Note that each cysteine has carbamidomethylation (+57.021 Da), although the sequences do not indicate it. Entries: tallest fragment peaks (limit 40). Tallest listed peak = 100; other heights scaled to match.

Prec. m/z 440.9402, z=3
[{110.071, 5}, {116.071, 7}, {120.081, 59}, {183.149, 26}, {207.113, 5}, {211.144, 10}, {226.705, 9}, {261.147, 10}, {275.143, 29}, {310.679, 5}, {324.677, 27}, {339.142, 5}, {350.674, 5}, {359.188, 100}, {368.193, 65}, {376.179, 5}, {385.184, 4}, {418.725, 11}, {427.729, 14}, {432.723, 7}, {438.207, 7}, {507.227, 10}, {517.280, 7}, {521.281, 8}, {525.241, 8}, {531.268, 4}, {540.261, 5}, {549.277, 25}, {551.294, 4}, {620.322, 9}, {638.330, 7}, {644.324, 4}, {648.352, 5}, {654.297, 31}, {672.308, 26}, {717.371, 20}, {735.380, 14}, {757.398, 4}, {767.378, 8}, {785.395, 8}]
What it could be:
1. LLTHLLLPCLK (prob. 50%)
Measured neutral mass: 1319.799 Da
Ions assigned: immonium H (110.07), y4 (517.28)

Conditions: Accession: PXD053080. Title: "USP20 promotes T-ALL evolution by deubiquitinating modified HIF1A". Organism(s): Homo sapiens. The sample: material: cell lysate immunoprecipitate; genotype: USP20-Flag overexpression; treatment: anti-Flag (USP20-Flag) pull-down. The proteins had been digested by trypsin. Measured on Orbitrap Exploris 480. The software merged each recognised isotope cluster into one peak at charge 1.